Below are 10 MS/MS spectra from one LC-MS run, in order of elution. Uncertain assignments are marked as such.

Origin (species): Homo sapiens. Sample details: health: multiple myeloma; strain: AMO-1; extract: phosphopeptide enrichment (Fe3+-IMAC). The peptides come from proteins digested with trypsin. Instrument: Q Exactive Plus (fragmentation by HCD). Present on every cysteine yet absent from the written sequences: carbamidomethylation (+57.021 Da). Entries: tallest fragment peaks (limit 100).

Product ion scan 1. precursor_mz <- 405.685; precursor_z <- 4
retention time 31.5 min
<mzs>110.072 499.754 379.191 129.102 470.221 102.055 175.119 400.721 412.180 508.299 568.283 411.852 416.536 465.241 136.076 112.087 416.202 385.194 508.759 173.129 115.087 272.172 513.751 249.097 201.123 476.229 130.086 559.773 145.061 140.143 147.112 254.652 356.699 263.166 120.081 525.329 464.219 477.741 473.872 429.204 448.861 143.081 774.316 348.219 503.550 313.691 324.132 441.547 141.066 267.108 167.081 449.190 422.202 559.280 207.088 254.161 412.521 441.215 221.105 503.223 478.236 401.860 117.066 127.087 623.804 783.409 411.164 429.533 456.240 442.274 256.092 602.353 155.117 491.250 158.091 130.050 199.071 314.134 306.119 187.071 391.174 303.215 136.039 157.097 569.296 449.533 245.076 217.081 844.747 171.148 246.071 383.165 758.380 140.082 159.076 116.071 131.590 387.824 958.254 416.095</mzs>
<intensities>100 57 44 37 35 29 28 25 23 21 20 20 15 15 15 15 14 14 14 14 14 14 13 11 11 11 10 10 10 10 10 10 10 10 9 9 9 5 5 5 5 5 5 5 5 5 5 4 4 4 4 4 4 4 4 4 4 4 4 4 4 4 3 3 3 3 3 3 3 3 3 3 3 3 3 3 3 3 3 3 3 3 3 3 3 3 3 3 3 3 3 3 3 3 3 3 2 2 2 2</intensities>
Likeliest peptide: LSGEHS(+79.97)ESSTPRPR
P(correct): 0.95
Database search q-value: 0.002
Labelled peaks: 102.055 immonium E, 110.072 immonium H, 112.087 immonium R-NH3, 158.091 y1-NH3, 173.129 a2, 175.119 y1, 201.123 b2, 254.161 y2-H2O, 254.652 y4-NH3++, 263.166 y4++, 272.172 y2, 306.119 int(GEH-H2O), 313.691 y5++, 324.132 int(GEH), 400.721 y7++, 411.164 int(SGEH), 411.852 y10+++, 456.240 y8-H2O++, 465.241 y8++, 473.872 y12+++, 499.754 y9-H3PO4++, 508.299 y4-NH3, 525.329 y4, 568.283 y10-H3PO4++, 783.409 y7-NH3

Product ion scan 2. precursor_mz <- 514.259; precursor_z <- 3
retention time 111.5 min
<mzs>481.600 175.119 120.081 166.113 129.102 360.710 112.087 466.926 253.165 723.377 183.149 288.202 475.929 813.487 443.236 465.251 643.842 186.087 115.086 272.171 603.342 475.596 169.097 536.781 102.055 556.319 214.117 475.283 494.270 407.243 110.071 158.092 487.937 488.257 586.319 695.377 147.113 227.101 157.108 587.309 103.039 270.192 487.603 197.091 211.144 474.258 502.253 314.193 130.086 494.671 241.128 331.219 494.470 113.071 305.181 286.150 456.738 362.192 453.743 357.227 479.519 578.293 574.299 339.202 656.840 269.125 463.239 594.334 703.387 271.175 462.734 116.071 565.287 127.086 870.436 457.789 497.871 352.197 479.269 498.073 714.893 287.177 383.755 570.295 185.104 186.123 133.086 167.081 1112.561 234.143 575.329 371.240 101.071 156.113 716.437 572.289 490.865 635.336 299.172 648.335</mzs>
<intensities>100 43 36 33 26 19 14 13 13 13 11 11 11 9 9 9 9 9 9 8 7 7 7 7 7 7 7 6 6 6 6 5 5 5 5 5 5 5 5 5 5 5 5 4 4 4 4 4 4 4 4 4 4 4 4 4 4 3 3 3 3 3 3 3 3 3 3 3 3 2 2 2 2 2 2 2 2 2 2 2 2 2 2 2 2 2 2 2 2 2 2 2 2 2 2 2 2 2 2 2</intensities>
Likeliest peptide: IRTPS(+79.97)GEFLERR
P(correct): 0.99
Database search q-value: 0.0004
Labelled peaks: 102.055 immonium E, 112.087 immonium R-NH3, 120.081 immonium F, 127.086 b2-NH3++, 157.108 y1-H2O, 158.092 y1-NH3, 166.113 y2++, 175.119 y1, 186.123 b3++, 253.165 b2-NH3, 270.192 b2, 286.150 int(ER), 287.177 y4++, 314.193 y2-NH3, 331.219 y2, 352.197 y5-NH3++, 360.710 y5++, 362.192 b7-H3PO4++, 371.240 b3, 443.236 y3-NH3, 453.743 y7++, 481.600 precursor-H3PO4+++, 488.257 y8-H3PO4++, 536.781 y9-H3PO4++, 556.319 y4-NH3, 587.309 y10-H3PO4++, 594.334 b6-H3PO4, 703.387 y5-NH3, 723.377 b7-H3PO4, 1112.561 b10-H3PO4

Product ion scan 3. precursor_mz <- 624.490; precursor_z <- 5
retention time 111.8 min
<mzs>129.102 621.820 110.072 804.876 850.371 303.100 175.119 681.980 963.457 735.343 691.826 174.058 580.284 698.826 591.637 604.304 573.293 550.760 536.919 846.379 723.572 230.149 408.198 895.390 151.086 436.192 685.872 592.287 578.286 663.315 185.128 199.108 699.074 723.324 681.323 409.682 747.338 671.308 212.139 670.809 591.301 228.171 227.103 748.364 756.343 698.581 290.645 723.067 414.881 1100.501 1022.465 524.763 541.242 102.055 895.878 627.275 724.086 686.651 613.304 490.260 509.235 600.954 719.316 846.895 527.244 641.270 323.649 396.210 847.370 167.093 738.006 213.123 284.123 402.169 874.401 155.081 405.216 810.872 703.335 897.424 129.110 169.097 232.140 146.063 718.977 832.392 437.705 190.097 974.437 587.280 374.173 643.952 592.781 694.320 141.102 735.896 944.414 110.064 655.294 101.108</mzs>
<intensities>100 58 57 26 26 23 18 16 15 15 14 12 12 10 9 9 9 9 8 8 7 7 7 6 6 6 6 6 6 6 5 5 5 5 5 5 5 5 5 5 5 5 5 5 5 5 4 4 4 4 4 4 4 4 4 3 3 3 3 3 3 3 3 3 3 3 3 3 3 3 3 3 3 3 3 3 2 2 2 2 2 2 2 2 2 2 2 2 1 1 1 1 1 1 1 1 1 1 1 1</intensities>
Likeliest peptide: KTPEGRAS(+79.97)PAPGSGHPEGPGAHLDMNSLDR
P(correct): 0.98
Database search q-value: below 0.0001
Labelled peaks: 101.108 a1, 102.055 immonium E, 110.072 immonium H, 175.119 y1, 212.139 b2-H2O, 213.123 b2-NH3, 230.149 b2, 284.123 int(PEG), 405.216 b8-H3PO4++, 436.192 int(PGSGH), 490.260 y4, 509.235 int(PEGPGA), 536.919 y15+++, 550.760 y9++, 587.280 y5-NH3, 604.304 y5, 663.315 y12++, 681.980 y20+++, 691.826 y13++, 735.343 y6, 738.006 y22+++, 756.343 y14++, 804.876 y15++, 850.371 y7, 963.457 y8, 974.437 b20++, 1022.465 y20++

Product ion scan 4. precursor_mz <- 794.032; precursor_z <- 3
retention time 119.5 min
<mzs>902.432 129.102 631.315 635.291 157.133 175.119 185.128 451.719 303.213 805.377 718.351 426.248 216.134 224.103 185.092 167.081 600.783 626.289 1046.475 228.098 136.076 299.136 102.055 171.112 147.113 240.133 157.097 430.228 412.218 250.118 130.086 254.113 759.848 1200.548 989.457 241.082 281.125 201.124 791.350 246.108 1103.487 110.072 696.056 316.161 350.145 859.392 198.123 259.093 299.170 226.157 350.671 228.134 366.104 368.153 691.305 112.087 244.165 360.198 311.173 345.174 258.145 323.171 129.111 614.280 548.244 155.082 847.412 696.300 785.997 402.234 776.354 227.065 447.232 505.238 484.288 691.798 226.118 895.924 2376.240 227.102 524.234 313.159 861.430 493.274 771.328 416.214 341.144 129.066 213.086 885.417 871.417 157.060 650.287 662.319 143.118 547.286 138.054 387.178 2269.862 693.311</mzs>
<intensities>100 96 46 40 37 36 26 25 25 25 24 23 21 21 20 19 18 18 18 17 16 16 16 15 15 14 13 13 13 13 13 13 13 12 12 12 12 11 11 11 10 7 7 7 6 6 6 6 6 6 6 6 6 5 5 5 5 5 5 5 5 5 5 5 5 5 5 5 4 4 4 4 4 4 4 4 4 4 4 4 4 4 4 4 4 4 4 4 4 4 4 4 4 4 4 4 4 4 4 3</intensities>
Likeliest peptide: ALSSAVQASPTS(+79.97)PGGSPSSPSSGQR
P(correct): 0.70
Competing matches: ALSSAVQAS(+79.97)PTSPGGSPSSPSSGQR 0.30
Labelled peaks, taking the likeliest candidate: 112.087 immonium R-NH3, 143.118 int(AV-CO), 155.082 int(PG), 157.097 int(SP-CO), 157.133 a2, 167.081 int(SP-H2O), 171.112 int(AV), 175.119 y1, 185.092 int(SP), 185.128 b2, 201.124 int(LS), 228.098 int(SSA-H2O), 228.134 int(VQ), 240.133 int(SAV-H2O), 244.165 a3, 246.108 int(SSA), 258.145 int(SAV), 299.136 int(PGGS), 299.170 int(AVQ), 316.161 y6++, 345.174 int(SSAV), 350.671 y7-H2O++, 360.198 y3, 366.104 int(PTS(+79.97)), 402.234 a5, 412.218 b5-H2O, 430.228 b5, 447.232 y4, 451.719 y9++, 600.783 y13++, 614.280 y6-NH3, 631.315 y6, 635.291 y14-H3PO4++, 718.351 y7, 805.377 y8, 885.417 y9-NH3, 902.432 y9, 989.457 y10, 1046.475 y11, 1200.548 y13

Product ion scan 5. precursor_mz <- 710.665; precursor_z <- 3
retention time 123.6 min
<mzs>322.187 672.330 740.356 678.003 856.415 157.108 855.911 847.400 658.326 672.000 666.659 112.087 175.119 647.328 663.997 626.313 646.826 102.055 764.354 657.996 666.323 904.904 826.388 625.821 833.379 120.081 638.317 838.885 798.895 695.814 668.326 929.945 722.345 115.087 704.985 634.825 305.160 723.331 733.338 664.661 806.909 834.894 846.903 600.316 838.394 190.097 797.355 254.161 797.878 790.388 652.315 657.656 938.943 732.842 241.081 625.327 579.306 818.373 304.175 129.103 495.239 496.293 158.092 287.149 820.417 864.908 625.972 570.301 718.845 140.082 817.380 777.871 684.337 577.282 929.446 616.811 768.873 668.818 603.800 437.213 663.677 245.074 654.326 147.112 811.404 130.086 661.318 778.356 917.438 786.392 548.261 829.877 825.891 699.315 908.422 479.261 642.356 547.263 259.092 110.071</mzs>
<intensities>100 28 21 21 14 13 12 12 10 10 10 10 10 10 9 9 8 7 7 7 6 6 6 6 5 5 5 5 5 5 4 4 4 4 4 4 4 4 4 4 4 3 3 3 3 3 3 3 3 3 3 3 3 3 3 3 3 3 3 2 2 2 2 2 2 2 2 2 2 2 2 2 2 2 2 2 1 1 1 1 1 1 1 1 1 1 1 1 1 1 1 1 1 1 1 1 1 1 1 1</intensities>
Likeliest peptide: RPLEEDFRRS(+79.97)PTEDFR
P(correct): 0.99
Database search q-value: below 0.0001
Labelled peaks: 102.055 immonium E, 112.087 immonium R-NH3, 120.081 immonium F, 157.108 y1-H2O, 158.092 y1-NH3, 175.119 y1, 241.081 int(EE-H2O), 245.074 int(ED), 254.161 b2, 259.092 int(EE), 304.175 y2-H2O, 305.160 y2-NH3, 322.187 y2, 437.213 y3, 479.261 b4-NH3, 495.239 y8-H3PO4++, 496.293 b4, 600.316 b9++, 625.327 b5, 634.825 b10-H3PO4++, 646.826 y10-H3PO4++, 647.328 y10-H3PO4++ iso1, 678.003 precursor-H3PO4+++, 695.814 y10++, 704.985 precursor-NH3+++, 722.345 b6-H2O, 723.331 b6-NH3, 740.356 b6, 764.354 y6, 833.379 y7-H3PO4, 855.911 b14-H3PO4++, 856.415 b14-H3PO4++ iso1, 904.904 b14++, 929.446 b15-H3PO4++

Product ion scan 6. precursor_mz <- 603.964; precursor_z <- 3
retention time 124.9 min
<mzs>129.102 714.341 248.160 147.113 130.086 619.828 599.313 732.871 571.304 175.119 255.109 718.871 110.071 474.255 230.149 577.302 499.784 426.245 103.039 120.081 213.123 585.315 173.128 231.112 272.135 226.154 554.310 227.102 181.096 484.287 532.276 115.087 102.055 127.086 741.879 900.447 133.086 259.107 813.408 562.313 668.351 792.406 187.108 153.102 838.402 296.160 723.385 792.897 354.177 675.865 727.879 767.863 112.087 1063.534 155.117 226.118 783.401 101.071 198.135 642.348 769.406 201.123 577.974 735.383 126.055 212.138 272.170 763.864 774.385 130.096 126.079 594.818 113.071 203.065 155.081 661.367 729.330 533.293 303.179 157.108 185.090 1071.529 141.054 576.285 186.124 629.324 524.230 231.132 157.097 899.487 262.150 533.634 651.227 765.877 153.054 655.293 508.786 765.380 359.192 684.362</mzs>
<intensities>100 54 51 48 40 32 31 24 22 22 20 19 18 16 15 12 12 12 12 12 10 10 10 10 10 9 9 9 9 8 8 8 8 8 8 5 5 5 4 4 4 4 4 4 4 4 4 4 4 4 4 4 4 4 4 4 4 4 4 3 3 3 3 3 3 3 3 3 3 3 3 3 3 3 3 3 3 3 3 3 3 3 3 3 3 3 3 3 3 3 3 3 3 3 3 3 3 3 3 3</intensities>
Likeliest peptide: DRVLDDVSIRS(+79.97)PETK
P(correct): 0.99
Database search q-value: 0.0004
Labelled peaks: 102.055 immonium E, 112.087 immonium R-NH3, 129.102 y1-H2O, 130.086 y1-NH3, 147.113 y1, 173.128 int(SI-CO), 187.108 int(VS), 201.123 int(SI), 227.102 int(PE), 230.149 y2-H2O, 231.132 y2-NH3, 248.160 y2, 255.109 b2-NH3, 272.135 b2, 354.177 b3-NH3, 359.192 y3-H2O, 474.255 y4, 484.287 b4, 499.784 y9-H3PO4++, 571.304 precursor-H3PO4+++, 585.315 b10++, 599.313 b5, 619.828 b11-H3PO4++, 668.351 b12-H3PO4++, 714.341 b6, 732.871 b13-H3PO4++, 783.401 b14-H3PO4++, 813.408 b7, 899.487 y8-H3PO4, 900.447 b8

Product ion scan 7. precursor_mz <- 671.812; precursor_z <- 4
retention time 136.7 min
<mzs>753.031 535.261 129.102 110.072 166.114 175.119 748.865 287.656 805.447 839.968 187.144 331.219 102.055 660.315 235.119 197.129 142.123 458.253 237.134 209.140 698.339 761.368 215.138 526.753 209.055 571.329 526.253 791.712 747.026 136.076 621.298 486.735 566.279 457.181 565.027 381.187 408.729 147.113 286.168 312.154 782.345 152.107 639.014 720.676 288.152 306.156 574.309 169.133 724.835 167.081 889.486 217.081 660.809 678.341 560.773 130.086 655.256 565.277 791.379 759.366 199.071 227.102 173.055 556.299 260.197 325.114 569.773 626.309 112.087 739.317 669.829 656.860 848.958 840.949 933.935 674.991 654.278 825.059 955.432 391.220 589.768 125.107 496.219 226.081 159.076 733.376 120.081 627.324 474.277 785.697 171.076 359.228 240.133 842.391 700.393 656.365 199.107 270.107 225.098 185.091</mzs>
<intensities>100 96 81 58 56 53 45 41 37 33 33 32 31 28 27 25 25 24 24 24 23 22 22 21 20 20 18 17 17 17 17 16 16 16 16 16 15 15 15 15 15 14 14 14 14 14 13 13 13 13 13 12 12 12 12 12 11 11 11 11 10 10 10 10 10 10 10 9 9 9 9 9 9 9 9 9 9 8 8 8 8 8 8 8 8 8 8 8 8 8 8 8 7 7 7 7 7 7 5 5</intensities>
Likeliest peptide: LTDPHRAPSDTGSLS(+79.97)PPWDQDRR
P(correct): 0.98
Labelled peaks: 110.072 immonium H, 112.087 immonium R-NH3, 166.114 y2++, 175.119 y1, 187.144 a2, 197.129 b2-H2O, 215.138 b2, 287.656 y4++, 312.154 b3-H2O, 331.219 y2, 391.220 int(PHR), 486.735 y7++, 496.219 int(PPWD), 526.253 y8-H2O++, 526.753 y8-NH3++, 535.261 y8++, 556.299 y4-H2O, 569.773 y9-H3PO4++, 574.309 y4, 626.309 y10-H3PO4++, 669.829 y11-H3PO4++, 698.339 y12-H3PO4++, 748.865 y13-H3PO4++, 759.366 b15-H3PO4++, 785.697 y20+++, 933.935 y17-H3PO4++, 955.432 y7-NH3

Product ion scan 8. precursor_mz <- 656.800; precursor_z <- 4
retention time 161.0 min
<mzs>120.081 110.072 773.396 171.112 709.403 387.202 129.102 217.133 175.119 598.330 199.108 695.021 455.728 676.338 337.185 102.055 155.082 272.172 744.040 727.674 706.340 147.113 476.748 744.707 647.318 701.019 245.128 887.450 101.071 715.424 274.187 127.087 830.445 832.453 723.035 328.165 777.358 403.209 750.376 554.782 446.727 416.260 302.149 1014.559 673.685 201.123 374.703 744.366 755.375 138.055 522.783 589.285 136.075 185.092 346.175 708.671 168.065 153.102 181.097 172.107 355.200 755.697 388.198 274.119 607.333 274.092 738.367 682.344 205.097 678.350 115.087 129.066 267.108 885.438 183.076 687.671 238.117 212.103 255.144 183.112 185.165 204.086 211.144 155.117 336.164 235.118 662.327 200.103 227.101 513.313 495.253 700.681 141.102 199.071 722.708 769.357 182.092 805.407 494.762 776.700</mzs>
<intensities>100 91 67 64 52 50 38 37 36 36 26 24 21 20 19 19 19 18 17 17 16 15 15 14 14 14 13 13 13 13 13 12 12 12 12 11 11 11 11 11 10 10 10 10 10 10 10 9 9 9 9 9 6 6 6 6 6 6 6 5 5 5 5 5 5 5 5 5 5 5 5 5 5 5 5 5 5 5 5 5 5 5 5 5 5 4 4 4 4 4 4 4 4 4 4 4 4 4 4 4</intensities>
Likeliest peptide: TPFGPLSSRS(+79.97)APAS(+79.97)PTHPGLM(+15.99)SPR
P(correct): 0.20
Competing matches: TPFGPLS(+79.97)SRSAPAS(+79.97)PTHPGLM(+15.99)SPR 0.20; TPFGPLSS(+79.97)RSAPAS(+79.97)PTHPGLM(+15.99)SPR 0.15; TPFGPLS(+79.97)SRS(+79.97)APASPTHPGLM(+15.99)SPR 0.10; none of these 0.35
Labelled peaks, taking the likeliest candidate: 110.072 immonium H, 120.081 immonium F, 127.087 int(GP-CO), 155.082 int(GP), 171.112 a2, 175.119 y1, 181.097 b2-H2O, 183.112 int(LS-H2O), 185.092 int(SP), 199.108 b2, 201.123 int(LS), 205.097 int(FG), 211.144 int(PL), 217.133 int(PF-CO), 235.118 int(HP), 245.128 int(PF), 255.144 y2-NH3, 272.172 y2, 302.149 int(PFG), 328.165 b3-H2O, 336.164 int(PTH), 346.175 b3, 355.200 y7-CH4SO++, 387.202 y7++, 446.727 y8-H2O++, 455.728 y8++, 522.783 y10-CH4SO++, 554.782 y10++, 589.285 y11-H3PO4++, 676.338 y6, 682.344 b7-H2O, 755.375 y7-H2O, 773.396 y7

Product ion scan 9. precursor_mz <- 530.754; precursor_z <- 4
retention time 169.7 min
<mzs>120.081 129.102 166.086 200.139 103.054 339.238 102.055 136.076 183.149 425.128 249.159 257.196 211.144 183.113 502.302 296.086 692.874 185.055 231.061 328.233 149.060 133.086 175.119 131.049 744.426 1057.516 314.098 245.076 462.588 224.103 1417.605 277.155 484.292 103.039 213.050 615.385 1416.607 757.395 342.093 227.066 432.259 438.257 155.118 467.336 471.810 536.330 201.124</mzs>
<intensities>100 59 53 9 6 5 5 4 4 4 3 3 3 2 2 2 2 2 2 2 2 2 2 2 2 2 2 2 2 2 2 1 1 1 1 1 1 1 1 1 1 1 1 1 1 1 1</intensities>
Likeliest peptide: AKKPIKYLEES(+79.97)DEDDLF
P(correct): 0.90
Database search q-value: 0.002
Labelled peaks: 102.055 immonium E, 120.081 immonium F, 136.076 immonium Y, 166.086 y1, 183.113 b2-NH3, 183.149 int(PI-CO), 200.139 b2, 211.144 int(PI), 227.066 int(DE-H2O), 231.061 int(DD), 245.076 int(DE), 249.159 int(YL-CO), 257.196 int(KK), 277.155 int(YL), 328.233 b3, 339.238 int(KPI), 467.336 int(KKPI), 471.810 b8++, 502.302 int(PIKY), 536.330 b9++, 615.385 int(PIKYL), 692.874 b12-H3PO4++, 744.426 int(PIKYLE), 757.395 b13-H3PO4++

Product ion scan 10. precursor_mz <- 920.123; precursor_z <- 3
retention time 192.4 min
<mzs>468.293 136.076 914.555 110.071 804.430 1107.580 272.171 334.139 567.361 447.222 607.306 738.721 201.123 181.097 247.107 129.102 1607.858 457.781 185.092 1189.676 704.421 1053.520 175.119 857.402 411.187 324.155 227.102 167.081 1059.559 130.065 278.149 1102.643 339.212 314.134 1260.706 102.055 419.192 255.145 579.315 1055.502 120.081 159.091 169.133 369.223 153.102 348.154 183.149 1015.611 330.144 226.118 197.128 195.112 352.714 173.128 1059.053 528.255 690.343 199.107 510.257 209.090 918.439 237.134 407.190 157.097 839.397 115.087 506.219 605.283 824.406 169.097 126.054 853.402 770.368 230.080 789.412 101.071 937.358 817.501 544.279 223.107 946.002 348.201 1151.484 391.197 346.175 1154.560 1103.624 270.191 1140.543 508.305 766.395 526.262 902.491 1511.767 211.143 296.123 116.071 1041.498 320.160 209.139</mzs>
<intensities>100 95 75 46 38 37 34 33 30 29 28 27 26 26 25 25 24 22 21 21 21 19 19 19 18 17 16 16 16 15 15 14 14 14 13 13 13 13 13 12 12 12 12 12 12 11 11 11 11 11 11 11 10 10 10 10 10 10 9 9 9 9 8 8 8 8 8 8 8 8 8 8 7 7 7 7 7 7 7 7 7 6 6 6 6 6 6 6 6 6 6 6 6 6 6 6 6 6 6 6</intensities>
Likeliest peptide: ISYT(+79.97)PPESPVPSYASSTPLHVPVPR
P(correct): 0.95
Labelled peaks: 102.055 immonium E, 110.071 immonium H, 136.076 immonium Y, 157.097 int(SP-CO), 167.081 int(SP-H2O), 169.133 int(PV-CO), 173.128 a2, 175.119 y1, 181.097 int(TP-H2O), 183.149 int(PL-CO), 185.092 int(SP), 195.112 int(PP), 197.128 int(PV), 199.107 int(TP), 201.123 b2, 209.090 int(PE-H2O), 209.139 int(HV-CO), 211.143 int(PL), 227.102 int(PE), 237.134 int(HV), 255.145 y2-NH3, 272.171 y2, 296.123 int(PES-H2O), 314.134 int(PES), 324.155 int(PPE), 330.144 int(PSY-H2O), 346.175 b3-H2O, 348.154 int(PSY), 348.201 int(PLH), 352.714 y6++, 411.187 int(PPES), 419.192 int(PSYA), 447.222 b4-H3PO4, 457.781 y8++, 468.293 y4, 508.305 y9++, 510.257 int(PESPV), 544.279 b5-H3PO4, 567.361 y5, 607.306 int(PPESPV), 704.421 y6, 770.368 b7-H3PO4, 804.430 y15++, 817.501 y7, 857.402 b8-H3PO4, 902.491 y17++, 914.555 y8, 946.002 y18++, 1015.611 y9, 1053.520 b10-H3PO4, 1059.053 y20++, 1059.559 y20++ iso1, 1102.643 y10, 1107.580 y21++, 1189.676 y11, 1260.706 y12, 1607.858 y15